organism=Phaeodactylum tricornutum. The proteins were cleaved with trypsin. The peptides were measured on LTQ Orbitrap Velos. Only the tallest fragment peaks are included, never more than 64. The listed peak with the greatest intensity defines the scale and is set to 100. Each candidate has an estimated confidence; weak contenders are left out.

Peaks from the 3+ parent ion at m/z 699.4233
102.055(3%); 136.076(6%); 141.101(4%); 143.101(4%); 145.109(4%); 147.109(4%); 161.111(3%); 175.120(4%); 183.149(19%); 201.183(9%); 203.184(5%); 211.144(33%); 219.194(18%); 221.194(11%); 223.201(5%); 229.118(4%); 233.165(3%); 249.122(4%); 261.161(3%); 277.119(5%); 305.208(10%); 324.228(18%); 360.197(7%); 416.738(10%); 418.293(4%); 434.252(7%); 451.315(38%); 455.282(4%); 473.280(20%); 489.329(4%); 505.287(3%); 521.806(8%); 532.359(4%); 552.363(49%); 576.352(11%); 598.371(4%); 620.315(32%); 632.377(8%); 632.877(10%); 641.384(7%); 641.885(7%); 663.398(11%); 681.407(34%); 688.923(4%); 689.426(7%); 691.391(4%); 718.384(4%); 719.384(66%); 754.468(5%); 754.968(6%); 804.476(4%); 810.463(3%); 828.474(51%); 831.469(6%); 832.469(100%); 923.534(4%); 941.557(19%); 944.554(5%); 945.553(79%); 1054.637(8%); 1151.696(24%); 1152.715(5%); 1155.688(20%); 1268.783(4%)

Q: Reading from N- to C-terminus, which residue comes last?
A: Lysine, written K.

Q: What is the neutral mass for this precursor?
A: It is 2095.248 Da, since (m/z − 1.00728) × 3 gives that value.

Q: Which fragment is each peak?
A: 451.315 (y1), 552.363 (y2), 681.407 (y3), 828.474 (y4), 941.557 (y5), 1054.637 (y6), 1151.696 (y7), 576.352 (y7^2), 689.426 (y9^2), 434.252 (b1), 505.287 (b2), 620.315 (b3), 719.384 (b4), 832.469 (b5), 945.553 (b6), 1155.688 (b8), 1268.783 (b9), 663.398 (y3-H2O), 810.463 (y4-H2O), 923.534 (y5-H2O), 691.391 (a4), 804.476 (a5), 183.149 (int. LP-CO), 211.144 (int. LP), 233.165 (int. LF-CO), 249.122 (int. FE-CO), 261.161 (int. LF), 277.119 (int. FE), 324.228 (int. ILP), 102.055 (immonium E)

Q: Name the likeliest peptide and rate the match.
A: [iTRAQ8plex]-EADVILPLLFETK[iTRAQ8plex] - 0.99

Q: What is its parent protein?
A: Uncharacterized protein (PTTT1_LOCUS38470, A0A8J9X7P6), residues 235 to 247.

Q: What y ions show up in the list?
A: y1, y2, y3, y4, y5, y6, y7 and y9.

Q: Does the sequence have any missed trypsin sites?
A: No site was missed.

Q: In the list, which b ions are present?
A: b1, b2, b3, b4, b5, b6, b8 and b9.